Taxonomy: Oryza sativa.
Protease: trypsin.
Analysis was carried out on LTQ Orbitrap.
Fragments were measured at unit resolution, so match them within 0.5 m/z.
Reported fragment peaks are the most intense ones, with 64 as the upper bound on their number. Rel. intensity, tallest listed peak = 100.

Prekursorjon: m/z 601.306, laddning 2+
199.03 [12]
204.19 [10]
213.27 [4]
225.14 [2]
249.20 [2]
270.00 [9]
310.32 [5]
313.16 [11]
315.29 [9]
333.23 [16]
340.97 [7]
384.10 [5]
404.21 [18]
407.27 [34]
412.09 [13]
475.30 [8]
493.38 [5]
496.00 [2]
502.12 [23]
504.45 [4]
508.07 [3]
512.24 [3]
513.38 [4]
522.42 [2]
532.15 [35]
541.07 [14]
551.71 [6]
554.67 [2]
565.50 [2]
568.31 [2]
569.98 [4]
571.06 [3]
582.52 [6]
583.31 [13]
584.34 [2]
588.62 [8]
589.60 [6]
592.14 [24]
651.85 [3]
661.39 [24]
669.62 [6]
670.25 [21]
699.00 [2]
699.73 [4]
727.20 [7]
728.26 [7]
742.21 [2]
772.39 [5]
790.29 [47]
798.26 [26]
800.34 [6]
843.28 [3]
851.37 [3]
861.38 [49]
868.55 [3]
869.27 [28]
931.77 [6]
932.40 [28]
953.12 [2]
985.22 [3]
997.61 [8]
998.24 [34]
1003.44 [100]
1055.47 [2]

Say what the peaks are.
y2 +GK at 204.19, y3 +E at 333.23, y4 +A at 404.21, y5 +A at 475.30, y6 +G at 532.15, y7 +E at 661.39, y8 +E at 790.29, y9 +A at 861.38, y10 +A at 932.40, y11 +A at 1003.44, y11(2+) at 502.12, y12(2+) +V at 551.71, b2 +VV at 199.03, b3 +A at 270.00, b4 +A at 340.97, b5 +A at 412.09, b6 +E at 541.07, b7 +E at 670.25, b8 +G at 727.20, b9 +A at 798.26, b10 +A at 869.27, b11 +E at 998.24, b12 +G at 1055.47, y8-18 at 772.39, y9-18 at 843.28, b10-18 at 851.37, a4 at 313.16, a5 at 384.10, precursor-18(2+) at 592.14

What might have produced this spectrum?
VVAAAEEGAAEGK (0.99)

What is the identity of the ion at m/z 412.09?
At m/z 412.09: b5, corresponding to the first 5 residues (VVAAA), charge 1+.

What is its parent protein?
Os12g0507500 protein (Os12g0507500, A0A0P0YAG3), residues 56 to 68 (shared; other genes: 1).

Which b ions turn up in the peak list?
b2, b3, b4, b5, b6, b7, b8, b9, b10, b11 and b12.

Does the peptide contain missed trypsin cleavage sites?
None present.